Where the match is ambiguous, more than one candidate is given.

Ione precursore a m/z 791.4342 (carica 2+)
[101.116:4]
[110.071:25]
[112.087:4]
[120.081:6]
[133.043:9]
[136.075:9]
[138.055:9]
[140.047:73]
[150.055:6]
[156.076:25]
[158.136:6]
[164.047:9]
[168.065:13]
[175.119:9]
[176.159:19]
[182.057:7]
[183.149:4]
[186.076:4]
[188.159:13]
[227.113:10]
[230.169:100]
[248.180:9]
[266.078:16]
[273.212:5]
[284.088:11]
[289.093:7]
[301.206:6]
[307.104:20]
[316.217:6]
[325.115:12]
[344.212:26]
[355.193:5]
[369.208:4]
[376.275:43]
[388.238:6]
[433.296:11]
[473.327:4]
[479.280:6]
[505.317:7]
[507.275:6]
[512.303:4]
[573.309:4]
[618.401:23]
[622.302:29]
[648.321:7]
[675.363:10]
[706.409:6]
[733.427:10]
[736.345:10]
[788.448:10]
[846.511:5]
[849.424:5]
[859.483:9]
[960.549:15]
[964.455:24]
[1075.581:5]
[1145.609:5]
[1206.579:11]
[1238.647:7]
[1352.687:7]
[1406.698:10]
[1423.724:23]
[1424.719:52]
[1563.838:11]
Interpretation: (tmt)-NPAYIATQGPLAH (prob. 0.99)
Modified residues: a TMT 6/10/11-plex tag on the N-terminus | Elemental formula: C69[13C]4H113N18[15N]O20 | Monoisotopic mass: 1580.8514 Da | Precursor mass error: +1.6 ppm | Explained intensity: 28% | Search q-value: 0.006 | Measured neutral mass: 1580.854 Da | Cleavage: one end was not made by the enzyme | Stretches of unproven order: P2-A3, T7-G9, P10-L11
Fragment assignments:
- 110.071: Imm-H
- 136.075: Imm-Y
- 156.076: y1
- 227.113: y2
- 230.169: intact tag
- 316.217: a1
- 344.212: b1
- 512.303: b3
- 675.363: b4
- 788.448: b5
- 859.483: b6
- 1145.609: b9
- 1238.647: y12

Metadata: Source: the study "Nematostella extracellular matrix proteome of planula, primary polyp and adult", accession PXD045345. Source species: Nematostella vectensis. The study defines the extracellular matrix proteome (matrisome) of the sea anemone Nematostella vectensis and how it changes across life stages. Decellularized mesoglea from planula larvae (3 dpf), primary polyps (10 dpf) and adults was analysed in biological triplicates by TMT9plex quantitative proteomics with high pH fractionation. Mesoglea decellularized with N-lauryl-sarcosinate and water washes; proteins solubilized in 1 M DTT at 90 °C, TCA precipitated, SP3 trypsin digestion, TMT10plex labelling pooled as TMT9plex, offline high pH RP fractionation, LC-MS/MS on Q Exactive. Experimental condition: material: decellularized mesoglea (extracellular matrix). Proteins were subjected to digestion with trypsin. Data were collected on Q Exactive.